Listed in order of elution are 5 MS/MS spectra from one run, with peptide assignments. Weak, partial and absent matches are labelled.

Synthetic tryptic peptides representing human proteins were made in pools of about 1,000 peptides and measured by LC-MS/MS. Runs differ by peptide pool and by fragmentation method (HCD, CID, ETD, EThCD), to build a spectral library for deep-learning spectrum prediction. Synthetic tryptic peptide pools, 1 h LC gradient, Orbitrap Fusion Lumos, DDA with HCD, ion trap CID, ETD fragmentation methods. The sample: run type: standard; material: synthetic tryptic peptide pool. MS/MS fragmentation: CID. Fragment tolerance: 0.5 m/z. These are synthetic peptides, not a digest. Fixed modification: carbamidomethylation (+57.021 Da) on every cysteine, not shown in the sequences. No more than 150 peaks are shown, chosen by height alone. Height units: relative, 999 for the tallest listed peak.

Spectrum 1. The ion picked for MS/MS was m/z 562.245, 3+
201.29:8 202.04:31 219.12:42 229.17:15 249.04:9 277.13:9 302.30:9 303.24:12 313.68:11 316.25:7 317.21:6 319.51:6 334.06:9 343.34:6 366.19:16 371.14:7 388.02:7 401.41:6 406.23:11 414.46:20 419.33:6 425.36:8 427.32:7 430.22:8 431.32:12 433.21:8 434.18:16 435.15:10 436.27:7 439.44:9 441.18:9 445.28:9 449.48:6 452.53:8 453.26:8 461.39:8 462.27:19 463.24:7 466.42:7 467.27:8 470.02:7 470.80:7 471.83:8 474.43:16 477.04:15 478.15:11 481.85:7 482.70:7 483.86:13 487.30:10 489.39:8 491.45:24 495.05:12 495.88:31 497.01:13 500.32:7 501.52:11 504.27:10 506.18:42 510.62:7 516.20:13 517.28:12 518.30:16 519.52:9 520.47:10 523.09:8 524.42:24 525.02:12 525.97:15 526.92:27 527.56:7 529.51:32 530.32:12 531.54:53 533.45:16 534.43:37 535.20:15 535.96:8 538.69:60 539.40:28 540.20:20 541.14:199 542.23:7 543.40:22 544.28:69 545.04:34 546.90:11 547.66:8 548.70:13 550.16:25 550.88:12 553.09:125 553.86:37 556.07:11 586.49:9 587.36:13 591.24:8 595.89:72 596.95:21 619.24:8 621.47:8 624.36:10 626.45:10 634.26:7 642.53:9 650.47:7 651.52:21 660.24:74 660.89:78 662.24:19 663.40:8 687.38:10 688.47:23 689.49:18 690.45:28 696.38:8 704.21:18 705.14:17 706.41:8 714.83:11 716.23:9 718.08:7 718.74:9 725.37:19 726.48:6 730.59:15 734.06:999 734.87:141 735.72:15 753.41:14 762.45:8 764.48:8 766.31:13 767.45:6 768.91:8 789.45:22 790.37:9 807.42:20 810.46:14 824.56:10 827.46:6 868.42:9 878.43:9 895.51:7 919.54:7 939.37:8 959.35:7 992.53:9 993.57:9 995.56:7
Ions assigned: 219.12 b2 | 495.88 y7++ | 531.54 y8++ | 595.89 y9++ | 660.24 y10++ | 734.06 y11++ | 807.42 y12++
Candidate: AM(+15.99)FEEAYSNYCKR (0.99)
Molecular formula: C72H105N19O24S2

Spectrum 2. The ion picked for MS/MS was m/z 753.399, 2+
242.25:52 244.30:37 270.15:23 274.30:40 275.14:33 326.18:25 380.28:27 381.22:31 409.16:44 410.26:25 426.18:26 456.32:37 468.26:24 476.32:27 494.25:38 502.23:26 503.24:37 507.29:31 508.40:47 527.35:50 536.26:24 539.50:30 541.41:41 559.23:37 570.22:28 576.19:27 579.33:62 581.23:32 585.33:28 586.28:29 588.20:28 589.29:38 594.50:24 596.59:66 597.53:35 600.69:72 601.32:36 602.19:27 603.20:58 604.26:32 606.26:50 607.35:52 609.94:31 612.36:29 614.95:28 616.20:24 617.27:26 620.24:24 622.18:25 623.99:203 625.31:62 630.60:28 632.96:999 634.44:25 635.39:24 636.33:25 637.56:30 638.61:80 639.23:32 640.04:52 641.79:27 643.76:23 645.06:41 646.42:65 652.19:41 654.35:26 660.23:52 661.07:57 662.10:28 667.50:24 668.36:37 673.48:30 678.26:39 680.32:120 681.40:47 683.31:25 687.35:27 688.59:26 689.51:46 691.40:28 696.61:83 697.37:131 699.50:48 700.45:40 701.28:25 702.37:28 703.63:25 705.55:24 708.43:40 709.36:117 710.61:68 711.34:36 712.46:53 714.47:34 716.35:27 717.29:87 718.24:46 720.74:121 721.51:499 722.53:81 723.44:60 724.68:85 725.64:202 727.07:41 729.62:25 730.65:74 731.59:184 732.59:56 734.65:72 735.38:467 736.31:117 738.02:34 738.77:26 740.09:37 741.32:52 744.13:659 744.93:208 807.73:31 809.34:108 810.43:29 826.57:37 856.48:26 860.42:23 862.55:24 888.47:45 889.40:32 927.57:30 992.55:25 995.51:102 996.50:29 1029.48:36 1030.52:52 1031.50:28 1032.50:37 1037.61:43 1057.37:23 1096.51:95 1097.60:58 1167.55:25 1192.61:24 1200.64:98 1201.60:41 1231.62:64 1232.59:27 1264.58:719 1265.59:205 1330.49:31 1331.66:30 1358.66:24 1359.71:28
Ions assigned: 242.25 b2 | 409.16 y3 | 494.25 b5-NH3 | 579.33 y5 | 623.99 y11-H2O++ | 632.96 y11++ | 680.32 y6 | 681.40 y6 M+1 | 697.37 b6 | 744.13 p-H2O++ | 809.34 y7 | 810.43 y7 M+1 | 927.57 b8 | 995.51 y8 | 996.50 y8 M+1 | 1096.51 y9 | 1264.58 y11 | 1265.59 y11 M+1
Candidate: IKPATWETGISM(+15.99)R (0.99)
Molecular formula: C66H108N18O20S

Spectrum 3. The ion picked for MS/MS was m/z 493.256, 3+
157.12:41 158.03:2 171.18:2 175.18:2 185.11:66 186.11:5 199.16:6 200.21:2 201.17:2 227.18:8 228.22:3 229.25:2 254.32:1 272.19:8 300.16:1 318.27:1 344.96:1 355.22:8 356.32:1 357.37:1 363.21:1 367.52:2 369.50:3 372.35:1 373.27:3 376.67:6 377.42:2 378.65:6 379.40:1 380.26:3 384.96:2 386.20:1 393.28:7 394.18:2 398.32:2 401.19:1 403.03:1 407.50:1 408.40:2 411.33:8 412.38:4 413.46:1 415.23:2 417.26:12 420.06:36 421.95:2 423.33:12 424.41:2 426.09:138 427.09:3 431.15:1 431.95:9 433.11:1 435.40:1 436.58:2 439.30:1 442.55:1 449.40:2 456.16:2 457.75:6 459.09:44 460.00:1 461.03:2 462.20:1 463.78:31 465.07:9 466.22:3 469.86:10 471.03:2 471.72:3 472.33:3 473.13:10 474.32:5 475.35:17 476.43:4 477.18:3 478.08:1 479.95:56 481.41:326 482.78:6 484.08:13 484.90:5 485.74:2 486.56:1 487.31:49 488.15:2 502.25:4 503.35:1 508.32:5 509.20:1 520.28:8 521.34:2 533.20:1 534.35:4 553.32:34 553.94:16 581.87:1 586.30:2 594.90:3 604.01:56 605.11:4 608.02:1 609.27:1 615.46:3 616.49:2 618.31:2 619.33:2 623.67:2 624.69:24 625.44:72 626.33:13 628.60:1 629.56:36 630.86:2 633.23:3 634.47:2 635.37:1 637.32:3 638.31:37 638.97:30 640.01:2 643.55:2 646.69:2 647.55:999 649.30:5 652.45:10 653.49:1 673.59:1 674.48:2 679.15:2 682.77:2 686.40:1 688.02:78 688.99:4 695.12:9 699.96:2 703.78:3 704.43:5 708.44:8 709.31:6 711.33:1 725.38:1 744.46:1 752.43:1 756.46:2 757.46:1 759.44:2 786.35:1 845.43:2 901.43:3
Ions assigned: 185.11 b2 | 426.09 y11-H2O+++ | 479.95 y8++ | 487.31 p-H2O+++ | 553.32 y9++ | 604.01 y10++ | 638.31 y11-H2O++ | 647.55 y11++
Candidate: ALSTFIHAEDFAR (0.99)
Molecular formula: C67H100N18O20

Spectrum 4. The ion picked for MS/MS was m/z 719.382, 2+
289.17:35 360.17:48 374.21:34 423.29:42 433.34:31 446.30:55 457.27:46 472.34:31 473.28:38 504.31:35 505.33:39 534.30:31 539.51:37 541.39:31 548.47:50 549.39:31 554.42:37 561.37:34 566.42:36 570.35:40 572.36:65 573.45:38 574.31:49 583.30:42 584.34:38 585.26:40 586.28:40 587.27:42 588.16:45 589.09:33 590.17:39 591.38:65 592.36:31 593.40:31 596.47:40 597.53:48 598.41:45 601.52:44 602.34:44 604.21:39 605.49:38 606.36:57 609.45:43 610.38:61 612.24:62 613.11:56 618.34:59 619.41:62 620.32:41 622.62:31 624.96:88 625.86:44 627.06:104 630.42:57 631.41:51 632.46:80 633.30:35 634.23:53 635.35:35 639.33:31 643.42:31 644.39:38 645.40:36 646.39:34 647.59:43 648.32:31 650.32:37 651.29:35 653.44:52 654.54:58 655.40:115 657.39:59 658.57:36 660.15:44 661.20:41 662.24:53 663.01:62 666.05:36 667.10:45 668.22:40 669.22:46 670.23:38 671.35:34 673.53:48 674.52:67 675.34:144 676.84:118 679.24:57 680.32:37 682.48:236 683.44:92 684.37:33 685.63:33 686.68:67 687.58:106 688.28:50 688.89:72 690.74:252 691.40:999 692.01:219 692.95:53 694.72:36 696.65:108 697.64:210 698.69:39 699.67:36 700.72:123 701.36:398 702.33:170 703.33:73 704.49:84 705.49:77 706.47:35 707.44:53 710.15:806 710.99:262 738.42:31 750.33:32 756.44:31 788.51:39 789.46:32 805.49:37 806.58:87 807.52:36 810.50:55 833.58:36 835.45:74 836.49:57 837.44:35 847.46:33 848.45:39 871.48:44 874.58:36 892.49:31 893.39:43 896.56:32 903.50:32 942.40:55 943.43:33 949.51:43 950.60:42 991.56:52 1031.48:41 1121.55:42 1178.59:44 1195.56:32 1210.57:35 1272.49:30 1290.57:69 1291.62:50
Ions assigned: none
Candidate: none found

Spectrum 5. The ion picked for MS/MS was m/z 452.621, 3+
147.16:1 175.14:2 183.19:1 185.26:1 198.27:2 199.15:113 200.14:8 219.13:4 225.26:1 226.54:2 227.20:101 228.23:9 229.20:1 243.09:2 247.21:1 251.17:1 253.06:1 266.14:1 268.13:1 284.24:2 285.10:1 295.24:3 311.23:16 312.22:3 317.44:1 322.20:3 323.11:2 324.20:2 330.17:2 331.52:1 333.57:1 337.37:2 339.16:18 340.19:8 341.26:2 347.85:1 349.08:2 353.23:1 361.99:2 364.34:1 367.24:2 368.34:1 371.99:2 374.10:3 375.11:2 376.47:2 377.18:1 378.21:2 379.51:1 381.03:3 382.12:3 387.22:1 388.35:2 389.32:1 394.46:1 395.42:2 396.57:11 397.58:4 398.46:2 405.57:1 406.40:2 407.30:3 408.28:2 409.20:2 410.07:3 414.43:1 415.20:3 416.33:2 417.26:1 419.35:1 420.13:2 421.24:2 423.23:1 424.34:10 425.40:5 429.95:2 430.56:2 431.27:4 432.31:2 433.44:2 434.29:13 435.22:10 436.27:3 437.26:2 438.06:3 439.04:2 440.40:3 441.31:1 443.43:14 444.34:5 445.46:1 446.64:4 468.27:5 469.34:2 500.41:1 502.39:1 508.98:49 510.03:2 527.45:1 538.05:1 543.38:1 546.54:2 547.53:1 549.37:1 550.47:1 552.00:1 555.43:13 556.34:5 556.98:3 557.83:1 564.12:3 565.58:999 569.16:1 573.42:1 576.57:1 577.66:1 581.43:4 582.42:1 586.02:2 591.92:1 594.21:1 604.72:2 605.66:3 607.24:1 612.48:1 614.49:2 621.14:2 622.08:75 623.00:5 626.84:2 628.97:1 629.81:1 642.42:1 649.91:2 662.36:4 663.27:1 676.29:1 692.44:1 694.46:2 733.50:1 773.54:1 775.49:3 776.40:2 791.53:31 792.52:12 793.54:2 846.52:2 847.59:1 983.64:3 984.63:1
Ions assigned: 199.15 a2 | 227.20 b2 | 565.58 y10++ | 622.08 y11++
Candidate: LIGIINKTEARK (0.60)